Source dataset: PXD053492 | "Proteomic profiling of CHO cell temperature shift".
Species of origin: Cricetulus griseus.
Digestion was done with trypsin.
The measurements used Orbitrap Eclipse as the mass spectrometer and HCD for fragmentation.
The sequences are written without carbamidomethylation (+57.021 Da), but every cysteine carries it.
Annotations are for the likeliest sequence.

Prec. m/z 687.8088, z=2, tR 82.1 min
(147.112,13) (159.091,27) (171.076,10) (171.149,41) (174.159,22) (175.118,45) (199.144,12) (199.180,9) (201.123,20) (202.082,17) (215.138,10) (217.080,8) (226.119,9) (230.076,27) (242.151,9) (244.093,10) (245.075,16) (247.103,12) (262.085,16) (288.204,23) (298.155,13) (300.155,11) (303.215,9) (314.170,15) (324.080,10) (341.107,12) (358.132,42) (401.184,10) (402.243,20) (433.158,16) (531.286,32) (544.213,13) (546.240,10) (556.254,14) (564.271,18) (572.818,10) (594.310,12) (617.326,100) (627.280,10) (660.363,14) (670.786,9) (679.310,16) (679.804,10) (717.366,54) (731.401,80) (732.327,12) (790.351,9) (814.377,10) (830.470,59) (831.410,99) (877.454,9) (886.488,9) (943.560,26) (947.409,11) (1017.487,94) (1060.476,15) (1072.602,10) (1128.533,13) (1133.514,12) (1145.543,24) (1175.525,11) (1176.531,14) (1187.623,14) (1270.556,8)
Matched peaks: 175.12: y1, 288.20: y2, 402.24: y3, 531.29: y4, 717.37: y5, 831.41: y6, 1017.49: y7, 1145.54: y8, 230.08: b2, 358.13: b3, 544.21: b4, 814.38: y6-NH3, 564.27: y8-H2O²⁺, 341.11: b3-NH3, 202.08: a2, 244.09: int. DQ, 159.09: imm. W
Top hit: NDQWNWENIR
Posterior probability: 0.99
Mods: none | Formula: C60H83N19O19 | Calculated mass: 1373.6113 Da | Precursor mass error: -6.0 ppm | Protein match: Rho-associated protein kinase (Rock2, A0A8C2MBP2) | Location: 356-365